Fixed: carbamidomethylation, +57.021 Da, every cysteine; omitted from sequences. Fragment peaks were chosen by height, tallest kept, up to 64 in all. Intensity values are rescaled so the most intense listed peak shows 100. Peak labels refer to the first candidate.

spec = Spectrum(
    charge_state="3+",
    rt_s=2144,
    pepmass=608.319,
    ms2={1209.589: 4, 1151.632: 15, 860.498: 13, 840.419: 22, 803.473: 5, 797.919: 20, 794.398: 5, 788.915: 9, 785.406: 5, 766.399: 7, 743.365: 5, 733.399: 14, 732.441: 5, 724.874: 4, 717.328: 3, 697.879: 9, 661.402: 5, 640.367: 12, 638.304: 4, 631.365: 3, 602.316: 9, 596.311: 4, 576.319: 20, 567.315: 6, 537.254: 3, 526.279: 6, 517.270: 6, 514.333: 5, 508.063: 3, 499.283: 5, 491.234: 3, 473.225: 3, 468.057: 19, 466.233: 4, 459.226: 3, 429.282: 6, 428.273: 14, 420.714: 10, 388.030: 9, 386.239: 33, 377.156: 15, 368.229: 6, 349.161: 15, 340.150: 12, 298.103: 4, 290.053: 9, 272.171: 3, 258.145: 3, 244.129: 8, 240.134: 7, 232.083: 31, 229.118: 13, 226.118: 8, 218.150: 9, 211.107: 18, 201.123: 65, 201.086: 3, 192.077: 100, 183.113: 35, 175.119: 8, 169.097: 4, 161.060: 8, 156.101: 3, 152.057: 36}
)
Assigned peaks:
201.123: a2
386.239: y4
576.319: y12++
797.919: y16++
211.107: b2-H2O
1151.632: y12
349.161: int PGHG
733.399: y15++
860.498: y9
229.118: b2
640.367: y13++
340.150: b3-H2O
788.915: y16-H2O++
218.150: y2
697.879: y14++
602.316: precursor-H2O+++
244.129: int DK
240.134: int PAA
368.229: y4-H2O
732.441: y7
794.398: b16-H2O++
661.402: y6
514.333: y5
499.283: y10++
803.473: y8
169.097: int PA
201.086: int EA
537.254: b11-H2O++
491.234: int PGHGAA
473.225: b9-H2O++
Interpretation: EVEADKPGHGAAFKPAAK 0.99
Calculated monoisotopic mass: 1821.9373 Da | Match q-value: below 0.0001 | Protein: MOSC domain protein (SPO3104, Q5LNU9) | Species: Ruegeria pomeroyi | Observed mass: 1821.935 Da

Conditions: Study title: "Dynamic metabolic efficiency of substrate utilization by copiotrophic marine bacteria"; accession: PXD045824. Species listed for the study: Alteromonas macleodii and Ruegeria pomeroyi DSS-3. Experimental condition: strain: DSS-3; material: cells; medium: glucose + acetate. Protease: trypsin. Note that the instrument was Orbitrap Fusion.